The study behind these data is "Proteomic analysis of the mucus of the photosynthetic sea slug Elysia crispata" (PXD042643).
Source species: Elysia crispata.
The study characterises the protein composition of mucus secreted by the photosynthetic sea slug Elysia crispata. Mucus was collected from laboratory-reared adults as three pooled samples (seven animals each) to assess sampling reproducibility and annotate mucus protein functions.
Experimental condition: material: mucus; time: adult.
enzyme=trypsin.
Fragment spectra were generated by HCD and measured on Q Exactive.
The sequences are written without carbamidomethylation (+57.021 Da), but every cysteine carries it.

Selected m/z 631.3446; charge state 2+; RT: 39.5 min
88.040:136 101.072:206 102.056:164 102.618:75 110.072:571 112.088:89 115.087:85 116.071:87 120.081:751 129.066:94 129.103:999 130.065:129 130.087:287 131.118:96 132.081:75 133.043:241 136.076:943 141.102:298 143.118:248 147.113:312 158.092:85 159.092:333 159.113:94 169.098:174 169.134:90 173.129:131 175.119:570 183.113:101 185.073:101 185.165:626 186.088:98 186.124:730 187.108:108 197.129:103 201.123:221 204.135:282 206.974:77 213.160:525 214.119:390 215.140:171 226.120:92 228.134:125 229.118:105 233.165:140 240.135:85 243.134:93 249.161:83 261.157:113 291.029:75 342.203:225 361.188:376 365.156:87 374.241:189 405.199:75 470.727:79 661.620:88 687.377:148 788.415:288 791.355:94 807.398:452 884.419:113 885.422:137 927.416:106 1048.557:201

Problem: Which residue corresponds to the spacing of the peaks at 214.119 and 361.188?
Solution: Between the peaks lies a gap of 147.069, matching phenylalanine (F), for which the residue mass is 147.068.

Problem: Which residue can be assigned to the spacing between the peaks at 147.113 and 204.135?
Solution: Observed 57.022, residue mass 57.021, matched to glycine (G).

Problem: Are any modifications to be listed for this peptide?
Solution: Modifications to report: none.

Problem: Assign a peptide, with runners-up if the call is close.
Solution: NVFLTGGAQGLGK
Estimated probability: 90%

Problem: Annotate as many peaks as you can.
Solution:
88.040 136 n/a
101.072 206 immonium Q
102.056 164 n/a
102.618 75 n/a
110.072 571 n/a
112.088 89 n/a
115.087 85 n/a
116.071 87 n/a
120.081 751 immonium F
129.066 94 n/a
129.103 999 y1-H2O
130.065 129 n/a
130.087 287 y1-NH3
131.118 96 n/a
132.081 75 n/a
133.043 241 n/a
136.076 943 n/a
141.102 298 n/a
143.118 248 n/a
147.113 312 y1
158.092 85 n/a
159.092 333 n/a
159.113 94 n/a
169.098 174 n/a
169.134 90 n/a
173.129 131 n/a
175.119 570 n/a
183.113 101 n/a
185.073 101 n/a
185.165 626 n/a
186.088 98 GGA internal
186.124 730 a2
187.108 108 y2-NH3
197.129 103 n/a
201.123 221 n/a
204.135 282 y2
206.974 77 n/a
213.160 525 n/a
214.119 390 b2
215.140 171 n/a
226.120 92 n/a
228.134 125 GLG internal
229.118 105 n/a
233.165 140 n/a
240.135 85 n/a
243.134 93 n/a
249.161 83 n/a
261.157 113 n/a
291.029 75 n/a
342.203 225 n/a
361.188 376 b3
365.156 87 n/a
374.241 189 y4
405.199 75 n/a
470.727 79 n/a
661.620 88 n/a
687.377 148 y8
788.415 288 n/a
791.355 94 n/a
807.398 452 n/a
884.419 113 n/a
885.422 137 n/a
927.416 106 n/a
1048.557 201 n/a

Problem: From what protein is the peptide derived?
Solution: 15-hydroxyprostaglandin dehydrogenase [NAD(+)] (RRG08_066388, A0AAE1D3U7), residues 117 to 129; the same sequence is also encoded elsewhere (other genes: 4).

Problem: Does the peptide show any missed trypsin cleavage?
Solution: There are none.